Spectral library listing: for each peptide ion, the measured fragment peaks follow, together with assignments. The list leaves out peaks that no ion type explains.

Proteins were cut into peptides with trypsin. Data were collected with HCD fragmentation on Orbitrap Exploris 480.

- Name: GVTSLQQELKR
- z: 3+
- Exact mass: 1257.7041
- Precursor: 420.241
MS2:
101.071 / 77 [immonium Q]
102.055 / 61 [immonium E]
129.102 / 999 [a2]
157.097 / 185 [b2]
161.092 / 71 [int TS-CO]
171.076 / 41 [int TS-H2O]
173.128 / 165 [int VT-CO]
175.119 / 152 [y1]
189.087 / 84 [int TS]
201.123 / 104 [int VT]
242.149 / 38 [int LQ]
258.145 / 40 [b3]
303.213 / 49 [y2]
329.183 / 27 [int SLQ]
392.226 / 62 [y6-H2O++]
392.720 / 83 [y6-NH3++]
401.233 / 43 [y6++]
414.236 / 69 [precursor-H2O+++]
416.298 / 43 [y3]
440.254 / 33 [b5-H2O]
457.774 / 167 [y7++]
492.290 / 32 [y8-H2O++]
501.290 / 166 [y8++]
542.808 / 39 [b10++]
543.308 / 44 [b10++ M+1]
551.814 / 282 [y9++]
656.374 / 27 [y5-NH3]
673.399 / 196 [y5]
784.436 / 53 [y6-NH3]
801.457 / 176 [y6]
914.543 / 66 [y7]
P(correct): 99%